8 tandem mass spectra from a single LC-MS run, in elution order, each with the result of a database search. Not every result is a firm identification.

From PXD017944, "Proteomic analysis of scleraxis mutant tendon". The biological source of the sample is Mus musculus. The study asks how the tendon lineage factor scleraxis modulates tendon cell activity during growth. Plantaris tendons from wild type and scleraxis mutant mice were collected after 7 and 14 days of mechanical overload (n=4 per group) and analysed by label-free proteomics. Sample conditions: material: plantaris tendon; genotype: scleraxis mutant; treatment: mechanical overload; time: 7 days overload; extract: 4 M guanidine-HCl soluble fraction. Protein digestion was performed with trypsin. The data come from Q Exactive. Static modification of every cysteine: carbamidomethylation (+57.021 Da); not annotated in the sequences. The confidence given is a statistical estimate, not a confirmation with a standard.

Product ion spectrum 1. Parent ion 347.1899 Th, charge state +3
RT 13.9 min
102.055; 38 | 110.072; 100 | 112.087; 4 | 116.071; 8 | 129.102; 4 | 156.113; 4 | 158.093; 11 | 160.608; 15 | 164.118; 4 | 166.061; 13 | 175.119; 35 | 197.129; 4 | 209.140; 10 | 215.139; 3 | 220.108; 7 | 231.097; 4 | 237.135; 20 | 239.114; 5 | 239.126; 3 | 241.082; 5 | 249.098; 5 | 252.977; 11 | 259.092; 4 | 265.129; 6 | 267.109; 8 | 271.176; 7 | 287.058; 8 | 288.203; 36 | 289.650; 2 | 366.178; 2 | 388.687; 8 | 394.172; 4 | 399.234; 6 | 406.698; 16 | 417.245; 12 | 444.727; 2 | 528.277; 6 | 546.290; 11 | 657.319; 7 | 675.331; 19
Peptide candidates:
1. KVHEEEIR (confidence 99%)
Mods: none
Calculated monoisotopic mass: 1038.5458 Da
From protein: Desmin (Des, P31001)
Protein positions: 240-247
Residues whose order the peaks leave open: K1-V2
Annotation:
102.055 → imm E
110.072 → imm H
112.087 → imm R-NH3
158.093 → y1-NH3
175.119 → y1
209.140 → internal-VH-CO
231.097 → internal-EE-CO
237.135 → internal-VH
239.114 → internal-HE-CO
239.126 → b4-NH3²⁺
241.082 → internal-EE-H2O
249.098 → internal-HE-H2O
259.092 → internal-EE
267.109 → internal-HE
271.176 → y2-NH3
288.203 → y2
366.178 → internal-VHE
399.234 → y3-H2O
406.698 → y6²⁺
417.245 → y3
528.277 → y4-H2O
546.290 → y4
657.319 → y5-H2O
675.331 → y5

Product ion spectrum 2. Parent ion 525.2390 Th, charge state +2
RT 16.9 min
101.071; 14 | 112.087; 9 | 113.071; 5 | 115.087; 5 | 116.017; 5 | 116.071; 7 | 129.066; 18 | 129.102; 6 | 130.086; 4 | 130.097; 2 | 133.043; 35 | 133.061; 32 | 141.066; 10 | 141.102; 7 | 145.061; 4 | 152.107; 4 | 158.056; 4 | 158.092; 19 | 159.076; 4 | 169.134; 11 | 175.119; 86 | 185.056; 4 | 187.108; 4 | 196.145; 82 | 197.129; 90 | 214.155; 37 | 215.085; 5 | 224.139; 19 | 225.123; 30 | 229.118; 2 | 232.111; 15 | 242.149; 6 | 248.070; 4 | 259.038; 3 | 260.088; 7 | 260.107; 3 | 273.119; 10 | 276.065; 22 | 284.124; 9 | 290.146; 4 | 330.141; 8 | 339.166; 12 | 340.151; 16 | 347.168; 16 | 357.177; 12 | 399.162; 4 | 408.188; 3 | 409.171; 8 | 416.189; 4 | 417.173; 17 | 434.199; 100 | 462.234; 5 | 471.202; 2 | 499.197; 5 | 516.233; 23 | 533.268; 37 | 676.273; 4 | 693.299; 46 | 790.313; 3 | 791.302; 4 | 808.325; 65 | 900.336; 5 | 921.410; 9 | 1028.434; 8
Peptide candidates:
1. QLDCVSGDR (confidence 99%)
Mods: only the fixed ones
Calculated monoisotopic mass: 1048.4608 Da
Residues whose order the peaks leave open: none
Annotation:
101.071 → a1
112.087 → imm R-NH3
133.043 → imm C(cam)
145.061 → internal-SG
158.092 → y1-NH3
175.119 → y1
187.108 → internal-VS
214.155 → a2
224.139 → b2-H2O
225.123 → b2-NH3
229.118 → internal-LD
232.111 → internal-CV-CO
242.149 → b2
248.070 → internal-DC-CO
260.088 → internal-SGD
260.107 → internal-CV
273.119 → y2-NH3
276.065 → internal-DC
290.146 → y2
330.141 → y3-NH3
339.166 → b3-H2O
340.151 → b3-NH3
347.168 → y3
357.177 → b3
416.189 → y4-H2O
417.173 → y4-NH3
434.199 → y4
499.197 → b4-H2O
516.233 → parent-H2O²⁺
533.268 → y5
676.273 → y6-NH3
693.299 → y6
790.313 → y7-H2O
791.302 → y7-NH3
808.325 → y7
921.410 → y8

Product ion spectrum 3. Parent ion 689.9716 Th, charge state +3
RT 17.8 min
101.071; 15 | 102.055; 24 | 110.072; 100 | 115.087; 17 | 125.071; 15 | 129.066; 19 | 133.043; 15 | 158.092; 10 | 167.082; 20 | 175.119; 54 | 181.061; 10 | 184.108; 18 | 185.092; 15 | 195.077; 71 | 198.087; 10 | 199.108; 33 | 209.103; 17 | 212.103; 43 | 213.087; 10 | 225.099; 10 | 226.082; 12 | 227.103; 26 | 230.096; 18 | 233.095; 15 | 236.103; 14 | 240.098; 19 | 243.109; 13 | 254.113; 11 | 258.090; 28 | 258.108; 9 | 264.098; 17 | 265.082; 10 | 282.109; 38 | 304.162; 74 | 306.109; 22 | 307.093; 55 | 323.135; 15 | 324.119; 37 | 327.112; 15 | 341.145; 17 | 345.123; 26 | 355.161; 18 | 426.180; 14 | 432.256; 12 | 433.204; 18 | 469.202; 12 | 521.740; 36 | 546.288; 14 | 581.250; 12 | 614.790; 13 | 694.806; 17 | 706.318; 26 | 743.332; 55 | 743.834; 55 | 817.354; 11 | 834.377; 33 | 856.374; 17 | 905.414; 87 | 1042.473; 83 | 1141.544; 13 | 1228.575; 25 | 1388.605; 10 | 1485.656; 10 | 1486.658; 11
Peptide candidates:
1. NPEQNPCSVHAQCIEER (confidence 99%)
Mods: only the fixed ones
Calculated monoisotopic mass: 2066.8898 Da
From protein: Thrombospondin-4 (Thbs4, Q9Z1T2)
Protein positions: 428-444
Residues whose order the peaks leave open: N1-P2
Annotation:
101.071 → imm Q
102.055 → imm E
110.072 → imm H
133.043 → imm C(cam)
158.092 → y1-NH3
175.119 → y1
184.108 → a2
195.077 → b2-NH3
199.108 → internal-PE-CO
209.103 → internal-HA
212.103 → b2
227.103 → internal-PE
230.096 → internal-PC-CO
240.098 → internal-EQ-H2O
243.109 → internal-QN
258.090 → internal-PC
258.108 → internal-EQ
304.162 → y2
323.135 → b3-H2O
324.119 → b3-NH3
327.112 → internal-PCS-H2O
341.145 → b3
345.123 → internal-PCS
355.161 → internal-PEQ
433.204 → y3
469.202 → b4
521.740 → y8²⁺
546.288 → y4
581.250 → internal-PCSVH
614.790 → y10²⁺
694.806 → y11²⁺
706.318 → y5
743.332 → y12²⁺
743.834 → y12²⁺ M+1
817.354 → y6-NH3
834.377 → y6
905.414 → y7
1042.473 → y8
1141.544 → y9
1228.575 → y10
1388.605 → y11
1485.656 → y12
1486.658 → y12 M+1

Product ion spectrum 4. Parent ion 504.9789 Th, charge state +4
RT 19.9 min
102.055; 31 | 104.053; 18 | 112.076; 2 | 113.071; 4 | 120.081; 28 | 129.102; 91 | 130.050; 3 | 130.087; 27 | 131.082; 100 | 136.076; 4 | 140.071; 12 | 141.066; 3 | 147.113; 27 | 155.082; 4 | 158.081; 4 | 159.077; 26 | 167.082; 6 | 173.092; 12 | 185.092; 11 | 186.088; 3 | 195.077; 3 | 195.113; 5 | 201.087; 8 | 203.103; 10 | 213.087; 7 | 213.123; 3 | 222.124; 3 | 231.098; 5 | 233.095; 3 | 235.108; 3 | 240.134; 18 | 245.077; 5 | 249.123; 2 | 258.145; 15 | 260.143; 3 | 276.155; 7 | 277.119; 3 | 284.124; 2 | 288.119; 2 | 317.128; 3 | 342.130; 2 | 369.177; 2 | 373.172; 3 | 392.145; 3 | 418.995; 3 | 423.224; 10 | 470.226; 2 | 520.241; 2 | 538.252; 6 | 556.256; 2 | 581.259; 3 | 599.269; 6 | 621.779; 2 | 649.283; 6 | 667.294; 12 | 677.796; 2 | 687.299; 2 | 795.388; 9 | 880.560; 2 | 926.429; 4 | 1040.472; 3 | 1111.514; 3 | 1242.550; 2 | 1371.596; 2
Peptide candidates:
1. SAETEKEMANMKEDFEK (confidence 99%)
Mods: none
Calculated monoisotopic mass: 2015.8816 Da
From protein: Myosin-4 (Myh4, Q5SX39)
Protein positions: 846-862
Residues whose order the peaks leave open: S1-A2, T4-K6
Annotation:
102.055 → imm E
104.053 → imm M
120.081 → imm F
129.102 → y1-H2O
130.087 → y1-NH3
131.082 → a2
141.066 → b2-H2O
147.113 → y1
159.077 → b2
173.092 → internal-AE-CO
186.088 → internal-AN
201.087 → internal-AE
203.103 → internal-ET-CO
213.087 → internal-ET-H2O
231.098 → internal-ET
245.077 → internal-ED
249.123 → internal-FE-CO
258.145 → y2-H2O
260.143 → internal-MK
276.155 → y2
277.119 → internal-FE
288.119 → b3
317.128 → internal-MAN
373.172 → internal-KED
392.145 → internal-EDF
423.224 → y3
520.241 → y4-H2O
538.252 → y4
556.256 → y9²⁺
621.779 → y10²⁺
649.283 → y5-H2O
667.294 → y5
795.388 → y6
926.429 → y7
1040.472 → y8
1111.514 → y9
1242.550 → y10
1371.596 → y11

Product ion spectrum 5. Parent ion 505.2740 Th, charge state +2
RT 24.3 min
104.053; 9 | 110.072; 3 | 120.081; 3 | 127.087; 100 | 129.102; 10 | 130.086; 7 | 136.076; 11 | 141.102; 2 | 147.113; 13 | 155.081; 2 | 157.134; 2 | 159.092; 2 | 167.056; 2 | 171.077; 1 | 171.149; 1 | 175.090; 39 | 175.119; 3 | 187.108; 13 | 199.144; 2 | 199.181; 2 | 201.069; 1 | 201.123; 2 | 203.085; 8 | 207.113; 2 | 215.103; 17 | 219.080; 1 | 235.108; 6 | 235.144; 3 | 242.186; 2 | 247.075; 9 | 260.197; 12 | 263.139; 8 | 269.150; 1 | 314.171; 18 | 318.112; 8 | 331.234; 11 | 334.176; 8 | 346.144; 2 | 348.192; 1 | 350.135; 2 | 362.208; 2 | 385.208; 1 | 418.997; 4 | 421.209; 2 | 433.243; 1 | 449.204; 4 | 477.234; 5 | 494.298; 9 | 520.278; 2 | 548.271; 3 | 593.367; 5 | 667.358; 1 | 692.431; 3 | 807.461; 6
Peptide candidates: no peptide assigned

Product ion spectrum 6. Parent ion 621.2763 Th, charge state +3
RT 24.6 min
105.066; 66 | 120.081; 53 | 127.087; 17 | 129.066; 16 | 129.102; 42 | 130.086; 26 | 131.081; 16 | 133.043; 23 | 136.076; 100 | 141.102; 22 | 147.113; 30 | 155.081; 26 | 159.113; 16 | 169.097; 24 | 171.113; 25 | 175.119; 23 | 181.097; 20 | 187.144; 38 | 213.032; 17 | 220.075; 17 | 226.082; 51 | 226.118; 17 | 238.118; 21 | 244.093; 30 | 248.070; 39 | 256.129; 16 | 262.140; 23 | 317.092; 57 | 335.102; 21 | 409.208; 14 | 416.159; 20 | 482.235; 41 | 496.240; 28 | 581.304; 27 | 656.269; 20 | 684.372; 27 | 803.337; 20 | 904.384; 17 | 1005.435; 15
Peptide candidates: no peptide assigned

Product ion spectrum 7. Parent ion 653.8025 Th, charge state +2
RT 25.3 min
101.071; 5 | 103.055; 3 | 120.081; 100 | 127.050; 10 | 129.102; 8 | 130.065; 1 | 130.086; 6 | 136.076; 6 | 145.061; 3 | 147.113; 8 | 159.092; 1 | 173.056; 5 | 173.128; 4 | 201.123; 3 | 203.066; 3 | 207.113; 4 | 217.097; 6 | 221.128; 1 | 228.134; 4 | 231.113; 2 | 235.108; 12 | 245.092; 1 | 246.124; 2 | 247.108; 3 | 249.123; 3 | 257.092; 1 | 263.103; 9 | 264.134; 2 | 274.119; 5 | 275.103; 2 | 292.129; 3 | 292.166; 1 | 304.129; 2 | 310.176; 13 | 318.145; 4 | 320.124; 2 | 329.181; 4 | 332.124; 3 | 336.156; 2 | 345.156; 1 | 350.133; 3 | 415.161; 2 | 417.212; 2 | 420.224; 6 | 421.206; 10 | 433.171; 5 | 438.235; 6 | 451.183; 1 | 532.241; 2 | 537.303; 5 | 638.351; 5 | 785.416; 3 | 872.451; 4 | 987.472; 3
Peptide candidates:
1. GDFDSFTVQYK (confidence 99%)
Mods: none
Calculated monoisotopic mass: 1305.5877 Da
Residues whose order the peaks leave open: G1-D2
Annotation:
101.071 → imm Q
120.081 → imm F
129.102 → y1-H2O
130.086 → y1-NH3
136.076 → imm Y
145.061 → a2
147.113 → y1
173.056 → b2
173.128 → internal-TV-CO
201.123 → internal-TV
203.066 → internal-DS
207.113 → internal-SF-CO
217.097 → internal-SF-H2O
221.128 → internal-FT-CO
228.134 → internal-VQ
231.113 → internal-FT-H2O
235.108 → internal-SF
249.123 → internal-FT
263.103 → internal-DF
292.129 → a3
292.166 → y2-H2O
310.176 → y2
318.145 → internal-SFT-H2O
320.124 → b3
329.181 → internal-TVQ
332.124 → internal-FDS-H2O
336.156 → internal-SFT
350.133 → internal-FDS
420.224 → y3-H2O
421.206 → y3-NH3
438.235 → y3
451.183 → internal-DSFT
537.303 → y4
638.351 → y5
785.416 → y6
872.451 → y7
987.472 → y8

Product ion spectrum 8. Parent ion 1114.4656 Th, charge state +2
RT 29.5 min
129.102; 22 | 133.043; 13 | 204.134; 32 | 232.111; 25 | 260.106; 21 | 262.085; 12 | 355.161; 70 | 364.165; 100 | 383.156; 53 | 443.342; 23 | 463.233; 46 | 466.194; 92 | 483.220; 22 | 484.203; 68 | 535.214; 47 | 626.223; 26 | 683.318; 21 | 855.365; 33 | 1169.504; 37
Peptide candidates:
1. (-17.03)-QGDVTCVCGVGWAGDGYVCGK (confidence 90%)
Mods: cyclisation to pyroglutamate on the N-terminus
Calculated monoisotopic mass: 2226.9133 Da
From protein: Thrombospondin-4 (Thbs4, Q9Z1T2)
Protein positions: 445-465
Residues whose order the peaks leave open: Q1-V4, C6-V10, G11-A13, G14-D15, G16-Y17, G20-K21
Annotation:
129.102 → y1-H2O
133.043 → imm C(cam)
204.134 → y2
232.111 → internal-CV-CO
260.106 → internal-CV
262.085 → internal-TC
355.161 → a4
364.165 → y3
383.156 → b4
463.233 → y4
466.194 → b5-H2O
484.203 → b5
626.223 → b6-H2O
683.318 → y6
855.365 → y8
1169.504 → y11